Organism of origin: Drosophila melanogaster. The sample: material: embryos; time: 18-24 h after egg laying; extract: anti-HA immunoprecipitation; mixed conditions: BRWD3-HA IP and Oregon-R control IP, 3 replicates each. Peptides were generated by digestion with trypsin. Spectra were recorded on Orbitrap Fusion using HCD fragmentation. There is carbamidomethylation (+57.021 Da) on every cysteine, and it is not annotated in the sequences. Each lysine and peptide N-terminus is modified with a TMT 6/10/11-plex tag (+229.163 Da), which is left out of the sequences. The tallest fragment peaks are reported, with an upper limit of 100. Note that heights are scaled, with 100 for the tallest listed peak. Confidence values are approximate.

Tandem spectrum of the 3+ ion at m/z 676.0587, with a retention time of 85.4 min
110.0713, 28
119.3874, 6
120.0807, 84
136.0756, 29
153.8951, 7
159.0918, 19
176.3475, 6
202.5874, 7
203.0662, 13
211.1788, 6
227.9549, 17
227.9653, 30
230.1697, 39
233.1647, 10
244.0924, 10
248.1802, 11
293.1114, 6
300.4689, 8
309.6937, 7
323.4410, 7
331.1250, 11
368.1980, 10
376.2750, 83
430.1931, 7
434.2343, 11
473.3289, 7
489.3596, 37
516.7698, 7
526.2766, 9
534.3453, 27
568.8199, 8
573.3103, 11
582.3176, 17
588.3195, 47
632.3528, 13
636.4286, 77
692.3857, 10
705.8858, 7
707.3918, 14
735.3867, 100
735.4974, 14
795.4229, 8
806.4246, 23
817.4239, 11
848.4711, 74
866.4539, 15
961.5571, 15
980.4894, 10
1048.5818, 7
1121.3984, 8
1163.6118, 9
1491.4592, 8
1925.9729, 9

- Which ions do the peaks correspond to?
  735.39 -> b4; 120.08 -> imm. F; 376.28 -> y1; 636.43 -> y3; 848.47 -> b5; 588.32 -> b3; 230.17 -> tag ion; 489.36 -> y2; 961.56 -> b6; 707.39 -> a4; 735.50 -> y4; 203.07 -> internal-SD; 331.13 -> internal-SDQ; 244.09 -> internal-DQ; 1163.61 -> b8; 1048.58 -> b7; 430.19 -> internal-SDQV

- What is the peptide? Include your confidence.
  ETQFLLSDQVFIK
Estimated confidence: very strong

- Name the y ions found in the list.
  y1, y2, y3 and y4.

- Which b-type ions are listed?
  b3, b4, b5, b6, b7 and b8.